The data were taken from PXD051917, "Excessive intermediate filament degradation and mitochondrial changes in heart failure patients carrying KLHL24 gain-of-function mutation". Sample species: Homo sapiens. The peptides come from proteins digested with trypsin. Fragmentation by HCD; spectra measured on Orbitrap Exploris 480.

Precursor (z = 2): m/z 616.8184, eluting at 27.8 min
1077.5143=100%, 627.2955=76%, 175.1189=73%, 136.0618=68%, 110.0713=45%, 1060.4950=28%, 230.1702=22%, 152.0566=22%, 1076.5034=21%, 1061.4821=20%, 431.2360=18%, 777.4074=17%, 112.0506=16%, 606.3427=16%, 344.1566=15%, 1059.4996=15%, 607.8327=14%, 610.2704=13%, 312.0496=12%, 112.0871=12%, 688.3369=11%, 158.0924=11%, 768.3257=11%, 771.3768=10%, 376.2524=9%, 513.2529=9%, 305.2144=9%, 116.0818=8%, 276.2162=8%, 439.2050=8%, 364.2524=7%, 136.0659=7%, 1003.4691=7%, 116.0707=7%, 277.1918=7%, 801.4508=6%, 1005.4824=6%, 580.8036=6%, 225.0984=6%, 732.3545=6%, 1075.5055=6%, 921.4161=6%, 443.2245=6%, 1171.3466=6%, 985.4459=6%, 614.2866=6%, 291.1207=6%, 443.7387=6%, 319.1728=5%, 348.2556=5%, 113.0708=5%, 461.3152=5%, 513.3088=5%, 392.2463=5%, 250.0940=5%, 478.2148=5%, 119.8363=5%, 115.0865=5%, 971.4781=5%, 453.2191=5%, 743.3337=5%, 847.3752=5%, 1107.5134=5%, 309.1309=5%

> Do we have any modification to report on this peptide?
Yes (a TMTpro tag on the N-terminus).

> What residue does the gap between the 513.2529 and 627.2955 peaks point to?
The match is asparagine (N): gap 114.0426, residue mass 114.0429.

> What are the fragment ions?
y1 +R (175.1189) | y3 +SG (319.1728) | y5 +GH (513.2529) | y6 +N (627.2955) | b1 +[TMTpro]-S (392.2463) | b3 +VD (606.3427) | b5 +NG (777.4074) | y1-NH3 (158.0924) | y4-NH3 (439.2050) | y6-NH3 (610.2704) | a1 (364.2524) | int(NGH) (309.1309) | imm(H) (110.0713) | imm(R-NH3) (112.0871) | tag ion (305.2144)

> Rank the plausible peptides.
[TMTpro]-SVDNGHSGR, 0.99